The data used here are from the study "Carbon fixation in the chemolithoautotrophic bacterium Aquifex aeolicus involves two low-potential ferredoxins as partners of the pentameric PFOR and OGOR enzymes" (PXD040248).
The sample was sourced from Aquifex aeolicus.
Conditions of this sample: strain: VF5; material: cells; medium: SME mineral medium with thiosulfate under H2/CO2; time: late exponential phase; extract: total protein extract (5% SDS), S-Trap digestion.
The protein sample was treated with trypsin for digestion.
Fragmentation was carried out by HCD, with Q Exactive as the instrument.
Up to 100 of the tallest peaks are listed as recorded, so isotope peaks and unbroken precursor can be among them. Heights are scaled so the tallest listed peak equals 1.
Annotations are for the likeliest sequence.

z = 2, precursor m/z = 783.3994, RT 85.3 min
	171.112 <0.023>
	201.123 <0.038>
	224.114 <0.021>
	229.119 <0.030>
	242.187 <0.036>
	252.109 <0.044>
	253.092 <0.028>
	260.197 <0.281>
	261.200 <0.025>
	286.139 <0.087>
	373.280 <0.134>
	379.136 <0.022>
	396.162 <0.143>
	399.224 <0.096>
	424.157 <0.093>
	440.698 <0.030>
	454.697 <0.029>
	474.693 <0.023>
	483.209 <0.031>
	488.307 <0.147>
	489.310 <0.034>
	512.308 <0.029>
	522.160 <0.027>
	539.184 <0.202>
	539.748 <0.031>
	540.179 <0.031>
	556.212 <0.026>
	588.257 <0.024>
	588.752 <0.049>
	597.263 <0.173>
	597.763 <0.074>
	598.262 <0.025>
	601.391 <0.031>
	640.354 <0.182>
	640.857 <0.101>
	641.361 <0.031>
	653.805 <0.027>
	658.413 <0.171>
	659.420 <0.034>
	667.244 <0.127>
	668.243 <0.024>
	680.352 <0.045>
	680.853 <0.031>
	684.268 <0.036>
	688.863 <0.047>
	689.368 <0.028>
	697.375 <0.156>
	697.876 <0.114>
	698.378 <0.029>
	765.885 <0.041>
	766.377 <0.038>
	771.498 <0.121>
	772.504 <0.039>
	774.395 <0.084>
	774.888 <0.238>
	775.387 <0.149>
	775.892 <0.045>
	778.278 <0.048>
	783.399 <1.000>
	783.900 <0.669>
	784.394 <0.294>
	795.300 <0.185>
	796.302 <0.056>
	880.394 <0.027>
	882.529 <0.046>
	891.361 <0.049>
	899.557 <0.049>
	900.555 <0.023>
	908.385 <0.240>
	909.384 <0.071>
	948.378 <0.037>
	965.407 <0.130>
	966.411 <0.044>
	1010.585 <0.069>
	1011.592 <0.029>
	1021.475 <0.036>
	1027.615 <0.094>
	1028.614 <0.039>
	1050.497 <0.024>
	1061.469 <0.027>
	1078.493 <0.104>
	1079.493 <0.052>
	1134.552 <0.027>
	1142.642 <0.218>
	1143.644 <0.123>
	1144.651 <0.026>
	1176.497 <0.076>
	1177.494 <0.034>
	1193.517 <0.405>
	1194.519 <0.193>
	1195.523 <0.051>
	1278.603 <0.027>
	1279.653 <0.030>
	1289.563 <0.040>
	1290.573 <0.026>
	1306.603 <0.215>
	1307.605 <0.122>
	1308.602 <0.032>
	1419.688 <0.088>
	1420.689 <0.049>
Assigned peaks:
260.20 y2+ +IK
373.28 y3+ +I
488.31 y4+ +D
601.39 y5+ +I
658.41 y6+ +G
771.50 y7+ +L
899.56 y8+ +Q
1027.62 y9+ +Q
1142.64 y10+ +D
640.35 y11++ +H
697.38 y12++ +N
424.16 b4+
539.18 b5+ +D
667.24 b6+ +Q
795.30 b7+ +Q
908.39 b8+ +L
454.70 b8++
965.41 b9+ +G
483.21 b9++
1078.49 b10+ +I
539.75 b10++
1193.52 b11+ +D
597.26 b11++
1306.60 b12+ +I
653.81 b12++
1419.69 b13+ +I
242.19 y2-H2O+
882.53 y8-NH3+
1010.59 y9-NH3+
688.86 y12-NH3++
522.16 b5-NH3+
778.28 b7-NH3+
891.36 b8-NH3+
948.38 b9-NH3+
474.69 b9-NH3++
1061.47 b10-NH3+
1176.50 b11-NH3+
588.26 b11-H2O++
588.75 b11-NH3++
396.16 a4+
880.39 a8+
1050.50 a10+
1278.60 a12+
774.40 prec-H2O++
774.89 prec-NH3++
783.40 prec++
171.11 internal LG
201.12 internal ID-CO
224.11 internal NH-CO
229.12 internal ID
252.11 internal NH
253.09 internal HD
286.14 internal GID
399.22 internal LGID
261.20 y2+ iso1
489.31 y4+ iso1
597.76 b11++ iso1
598.26 b11++ iso2
640.86 y11++ iso1
641.36 y11++ iso2
659.42 y6+ iso1
668.24 b6+ iso1
689.37 y12-NH3++ iso1
697.88 y12++ iso1
698.38 y12++ iso2
772.50 y7+ iso1
775.39 prec-NH3++ iso1
775.89 prec-NH3++ iso2
783.90 prec++ iso1
796.30 b7+ iso1
900.56 y8+ iso1
909.38 b8+ iso1
966.41 b9+ iso1
1011.59 y9-NH3+ iso1
1028.61 y9+ iso1
1079.49 b10+ iso1
1143.64 y10+ iso1
1144.65 y10+ iso2
1177.49 b11-NH3+ iso1
1194.52 b11+ iso1
1195.52 b11+ iso2
1307.61 b12+ iso1
1308.60 b12+ iso2
1420.69 b13+ iso1
Best hit: GDNHDQQLGIDIIK
Conf.: confident, 99%
Also possible: n/a
Precursor mass error: -0.2 ppm
Explained intensity: 92%
Cleavages seen: 12 of 13